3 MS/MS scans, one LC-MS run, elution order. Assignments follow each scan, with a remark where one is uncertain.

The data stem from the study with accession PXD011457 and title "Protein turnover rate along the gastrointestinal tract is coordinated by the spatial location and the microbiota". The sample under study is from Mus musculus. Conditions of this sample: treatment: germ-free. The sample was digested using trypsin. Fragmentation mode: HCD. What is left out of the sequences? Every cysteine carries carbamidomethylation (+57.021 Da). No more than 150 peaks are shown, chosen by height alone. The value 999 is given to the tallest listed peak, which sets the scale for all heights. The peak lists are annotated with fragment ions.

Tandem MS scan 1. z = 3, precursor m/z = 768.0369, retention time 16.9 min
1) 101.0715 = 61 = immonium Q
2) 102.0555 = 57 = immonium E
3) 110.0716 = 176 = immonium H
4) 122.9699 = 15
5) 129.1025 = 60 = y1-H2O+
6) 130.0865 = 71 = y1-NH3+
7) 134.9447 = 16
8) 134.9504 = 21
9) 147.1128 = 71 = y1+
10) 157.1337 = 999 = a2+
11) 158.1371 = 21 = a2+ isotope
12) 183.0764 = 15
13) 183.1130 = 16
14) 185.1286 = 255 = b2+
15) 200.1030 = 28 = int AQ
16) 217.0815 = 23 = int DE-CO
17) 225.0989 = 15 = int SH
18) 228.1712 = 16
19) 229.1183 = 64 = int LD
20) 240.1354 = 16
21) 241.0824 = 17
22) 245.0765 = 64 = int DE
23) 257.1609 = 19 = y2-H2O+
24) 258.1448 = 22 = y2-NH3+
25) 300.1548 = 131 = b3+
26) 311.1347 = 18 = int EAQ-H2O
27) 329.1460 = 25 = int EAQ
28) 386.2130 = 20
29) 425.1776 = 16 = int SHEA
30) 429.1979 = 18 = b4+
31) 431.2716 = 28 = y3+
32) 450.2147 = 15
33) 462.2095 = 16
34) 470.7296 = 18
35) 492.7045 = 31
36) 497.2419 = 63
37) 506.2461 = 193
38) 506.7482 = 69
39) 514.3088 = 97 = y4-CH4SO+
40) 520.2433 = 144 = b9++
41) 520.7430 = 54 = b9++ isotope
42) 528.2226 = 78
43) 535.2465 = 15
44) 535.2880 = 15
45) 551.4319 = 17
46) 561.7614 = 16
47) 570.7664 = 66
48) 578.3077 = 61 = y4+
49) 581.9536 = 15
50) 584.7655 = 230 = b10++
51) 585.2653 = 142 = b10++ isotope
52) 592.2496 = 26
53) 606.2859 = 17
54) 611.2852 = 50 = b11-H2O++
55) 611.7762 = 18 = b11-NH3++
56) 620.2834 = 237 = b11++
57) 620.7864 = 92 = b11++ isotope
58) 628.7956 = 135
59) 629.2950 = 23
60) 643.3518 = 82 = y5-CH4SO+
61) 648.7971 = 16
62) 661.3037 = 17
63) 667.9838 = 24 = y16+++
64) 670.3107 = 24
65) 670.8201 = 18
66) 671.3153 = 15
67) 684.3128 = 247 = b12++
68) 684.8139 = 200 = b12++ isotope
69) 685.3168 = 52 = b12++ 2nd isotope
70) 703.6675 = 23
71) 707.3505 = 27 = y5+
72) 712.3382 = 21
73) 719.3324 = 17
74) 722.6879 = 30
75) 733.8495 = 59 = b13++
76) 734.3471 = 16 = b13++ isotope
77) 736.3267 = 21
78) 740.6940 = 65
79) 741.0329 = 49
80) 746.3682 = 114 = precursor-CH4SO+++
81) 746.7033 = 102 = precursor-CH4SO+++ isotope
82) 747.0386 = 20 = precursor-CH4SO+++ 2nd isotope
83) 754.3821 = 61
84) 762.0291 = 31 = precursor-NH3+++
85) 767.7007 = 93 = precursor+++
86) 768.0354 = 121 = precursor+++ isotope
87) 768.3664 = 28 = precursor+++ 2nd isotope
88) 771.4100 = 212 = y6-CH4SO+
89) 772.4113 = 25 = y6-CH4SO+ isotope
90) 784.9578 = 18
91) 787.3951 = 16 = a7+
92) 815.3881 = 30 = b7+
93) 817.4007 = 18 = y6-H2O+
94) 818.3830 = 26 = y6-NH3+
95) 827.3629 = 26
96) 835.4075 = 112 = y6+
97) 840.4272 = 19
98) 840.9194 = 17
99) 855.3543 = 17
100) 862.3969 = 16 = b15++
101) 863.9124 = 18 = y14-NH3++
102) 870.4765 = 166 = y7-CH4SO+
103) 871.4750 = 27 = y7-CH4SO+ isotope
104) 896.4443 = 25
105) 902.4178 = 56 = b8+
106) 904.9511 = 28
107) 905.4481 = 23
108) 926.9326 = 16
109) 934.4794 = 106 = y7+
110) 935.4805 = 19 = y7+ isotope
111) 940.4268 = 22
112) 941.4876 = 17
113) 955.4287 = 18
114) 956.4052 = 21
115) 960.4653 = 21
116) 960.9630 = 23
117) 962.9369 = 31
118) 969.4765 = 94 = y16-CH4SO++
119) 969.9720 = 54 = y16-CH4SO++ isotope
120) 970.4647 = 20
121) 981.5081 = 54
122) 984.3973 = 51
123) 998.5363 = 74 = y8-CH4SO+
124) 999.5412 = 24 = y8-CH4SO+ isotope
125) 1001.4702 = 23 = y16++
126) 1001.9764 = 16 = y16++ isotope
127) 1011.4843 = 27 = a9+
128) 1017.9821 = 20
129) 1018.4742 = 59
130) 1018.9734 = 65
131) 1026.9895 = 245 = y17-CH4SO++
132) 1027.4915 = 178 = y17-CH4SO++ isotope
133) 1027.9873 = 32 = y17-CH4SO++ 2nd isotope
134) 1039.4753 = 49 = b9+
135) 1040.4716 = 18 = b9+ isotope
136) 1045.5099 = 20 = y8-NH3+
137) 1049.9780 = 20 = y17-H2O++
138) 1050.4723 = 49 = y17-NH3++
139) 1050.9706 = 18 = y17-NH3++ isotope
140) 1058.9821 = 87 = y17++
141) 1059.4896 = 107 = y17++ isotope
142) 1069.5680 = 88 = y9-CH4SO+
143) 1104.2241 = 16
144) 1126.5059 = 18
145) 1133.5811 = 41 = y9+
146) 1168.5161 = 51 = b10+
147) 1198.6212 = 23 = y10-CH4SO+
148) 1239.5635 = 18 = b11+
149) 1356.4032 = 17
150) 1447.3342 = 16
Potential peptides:
1. ALDEETRSHEAQVQEM[+15.9949]RQK isolated at M+1, 99%
Modified residues: oxidation on M16
Elemental formula: C92H153N31O36S
Protein's organism: Mus musculus
Residues the ladder does not order: A1-L2, E5-R7, R17-Q18

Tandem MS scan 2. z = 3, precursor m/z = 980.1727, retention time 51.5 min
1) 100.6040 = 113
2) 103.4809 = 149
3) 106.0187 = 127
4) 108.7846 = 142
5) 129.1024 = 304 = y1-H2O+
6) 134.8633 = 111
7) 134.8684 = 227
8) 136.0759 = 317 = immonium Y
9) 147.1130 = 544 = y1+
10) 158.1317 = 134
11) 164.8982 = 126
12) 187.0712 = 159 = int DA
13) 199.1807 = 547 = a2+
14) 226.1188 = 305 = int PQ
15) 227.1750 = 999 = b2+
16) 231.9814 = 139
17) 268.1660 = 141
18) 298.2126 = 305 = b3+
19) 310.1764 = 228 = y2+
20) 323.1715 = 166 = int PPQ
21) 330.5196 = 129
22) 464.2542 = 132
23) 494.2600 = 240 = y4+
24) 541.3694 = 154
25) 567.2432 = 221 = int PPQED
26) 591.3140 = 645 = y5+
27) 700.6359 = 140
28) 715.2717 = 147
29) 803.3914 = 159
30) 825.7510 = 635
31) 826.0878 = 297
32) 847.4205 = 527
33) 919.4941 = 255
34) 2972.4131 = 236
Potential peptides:
1. ILATPPQEDAPSVDIANIRM[+15.9949]PTPPSYK isolated at M+1, 55%

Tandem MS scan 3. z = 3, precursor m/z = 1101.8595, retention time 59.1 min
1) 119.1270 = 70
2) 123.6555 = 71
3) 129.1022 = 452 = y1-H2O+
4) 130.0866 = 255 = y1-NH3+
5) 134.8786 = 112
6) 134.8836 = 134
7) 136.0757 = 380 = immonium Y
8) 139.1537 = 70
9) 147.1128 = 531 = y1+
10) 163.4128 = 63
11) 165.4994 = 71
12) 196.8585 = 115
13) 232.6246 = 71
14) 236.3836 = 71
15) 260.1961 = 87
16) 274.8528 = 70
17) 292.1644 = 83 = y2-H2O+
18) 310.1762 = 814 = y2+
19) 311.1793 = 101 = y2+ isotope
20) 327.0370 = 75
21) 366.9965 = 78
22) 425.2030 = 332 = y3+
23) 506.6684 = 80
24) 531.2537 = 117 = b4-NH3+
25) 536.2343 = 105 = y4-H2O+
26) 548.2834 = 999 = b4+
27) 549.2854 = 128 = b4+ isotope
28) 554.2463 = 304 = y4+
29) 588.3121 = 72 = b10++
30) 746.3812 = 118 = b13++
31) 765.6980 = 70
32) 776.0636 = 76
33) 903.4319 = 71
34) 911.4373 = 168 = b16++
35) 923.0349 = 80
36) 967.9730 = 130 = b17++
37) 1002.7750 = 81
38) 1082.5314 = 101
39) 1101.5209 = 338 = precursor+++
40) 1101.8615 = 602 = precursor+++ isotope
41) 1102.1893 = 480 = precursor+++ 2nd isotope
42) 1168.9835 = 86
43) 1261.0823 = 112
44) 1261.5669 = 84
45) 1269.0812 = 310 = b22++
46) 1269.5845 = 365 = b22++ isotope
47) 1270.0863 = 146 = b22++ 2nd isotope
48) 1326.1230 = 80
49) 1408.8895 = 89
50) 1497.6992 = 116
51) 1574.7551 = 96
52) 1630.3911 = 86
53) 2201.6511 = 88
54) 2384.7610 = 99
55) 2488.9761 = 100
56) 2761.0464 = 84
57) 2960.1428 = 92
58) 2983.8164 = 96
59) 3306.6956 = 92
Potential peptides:
1. RYLDGLTAERTSQNSELNNMQDLVEDYK isolated at M+1, 85%
Modified residues: none
Elemental formula: C138H220N40O52S
Protein's organism: Homo sapiens
Residues the ladder does not order: R1-D4, G5-R10, T11-Q13, N14-E16, N18-D22, L23-V24